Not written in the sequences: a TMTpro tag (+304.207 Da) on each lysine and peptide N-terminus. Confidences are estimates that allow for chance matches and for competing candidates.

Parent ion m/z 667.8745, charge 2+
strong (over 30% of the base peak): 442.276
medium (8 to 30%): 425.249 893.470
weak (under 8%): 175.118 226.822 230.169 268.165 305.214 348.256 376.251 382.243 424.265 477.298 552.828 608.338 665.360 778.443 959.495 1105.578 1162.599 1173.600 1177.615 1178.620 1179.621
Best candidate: ATMGLDPGLR
Reliability: 99%
Other possibilities: none close
Mods: only the fixed ones | Precursor mass error: -0.3 ppm | Share of listed intensity explained: 84% | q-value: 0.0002 | Neutral mass: 1333.734 Da | Stretches of unproven order: P7-L9
Identified fragments: 175.118: y1; 268.165: int. PGL; 305.214: whole tag; 348.256: a1; 376.251: b1; 424.265: y4-18; 425.249: y4-17; 442.276: y4; 477.298: b2; 608.338: b3; 665.360: b4; 778.443: b5; 893.470: b6; 959.495: y9

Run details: The digesting enzyme was trypsin. The spectra were recorded on Orbitrap Fusion Lumos.